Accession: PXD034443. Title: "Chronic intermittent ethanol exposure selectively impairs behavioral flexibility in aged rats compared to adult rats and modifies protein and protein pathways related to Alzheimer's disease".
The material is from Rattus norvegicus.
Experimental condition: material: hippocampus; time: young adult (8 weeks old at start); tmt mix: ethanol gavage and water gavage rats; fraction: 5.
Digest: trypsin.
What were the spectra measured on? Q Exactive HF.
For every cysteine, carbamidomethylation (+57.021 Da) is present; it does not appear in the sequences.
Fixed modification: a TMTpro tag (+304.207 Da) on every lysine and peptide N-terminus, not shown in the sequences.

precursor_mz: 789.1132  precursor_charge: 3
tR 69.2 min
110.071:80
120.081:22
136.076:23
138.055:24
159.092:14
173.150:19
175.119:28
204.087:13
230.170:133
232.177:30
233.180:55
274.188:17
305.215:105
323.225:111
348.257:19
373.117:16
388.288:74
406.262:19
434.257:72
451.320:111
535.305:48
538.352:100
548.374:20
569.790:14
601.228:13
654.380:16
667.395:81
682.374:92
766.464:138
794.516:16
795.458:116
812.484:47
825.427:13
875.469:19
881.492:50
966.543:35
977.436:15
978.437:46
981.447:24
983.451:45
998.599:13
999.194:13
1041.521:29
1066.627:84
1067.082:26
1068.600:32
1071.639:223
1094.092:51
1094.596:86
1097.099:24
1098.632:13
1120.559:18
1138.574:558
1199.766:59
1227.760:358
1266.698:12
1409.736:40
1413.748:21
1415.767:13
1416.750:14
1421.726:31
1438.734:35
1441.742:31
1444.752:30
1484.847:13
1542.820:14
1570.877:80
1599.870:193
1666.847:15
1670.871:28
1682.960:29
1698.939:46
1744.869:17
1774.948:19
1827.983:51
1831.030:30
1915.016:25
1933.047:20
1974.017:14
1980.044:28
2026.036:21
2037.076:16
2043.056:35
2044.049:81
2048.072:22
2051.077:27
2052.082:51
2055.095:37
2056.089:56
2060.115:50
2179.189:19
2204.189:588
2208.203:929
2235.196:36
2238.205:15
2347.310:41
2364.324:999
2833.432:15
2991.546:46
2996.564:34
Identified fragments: y1 451.320 | y2 538.352 | y3 667.395 | y4 766.464 | y5 881.492 | y6 1041.521 | y7 1138.574 | y7++ 569.790 | y8 1570.877 | y10 1831.030 | y11++ 966.543 | b1 434.257 | b2 535.305 | b3 682.374 | b4 795.458 | b5 1227.760 | b7 1484.847 | b8 1599.870 | b9 1698.939 | b10 1827.983 | b11 1915.016 | y7-H2O 1120.559 | a1 406.262 | a3 654.380 | a5 1199.766 | int(PCD) 373.117 | int(PCDVE) 601.228 | int(TFLK) 794.516 | Imm-F 120.081 | tag ion 305.215
Sequences that fit:
  ETFLKPCDVESK	99%
Modified residues: only the fixed ones
Chemical formula: C87[13C]21H176N18[15N]6O31S
Monoisotopic mass: 2364.3181 Da
Precursor mass error: -0.1 ppm
Explained intensity: 34%
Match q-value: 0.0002
Protein: Formin 1 (Fmn1, D4A4Y9)
Species: Rattus norvegicus
Order taken from the database: none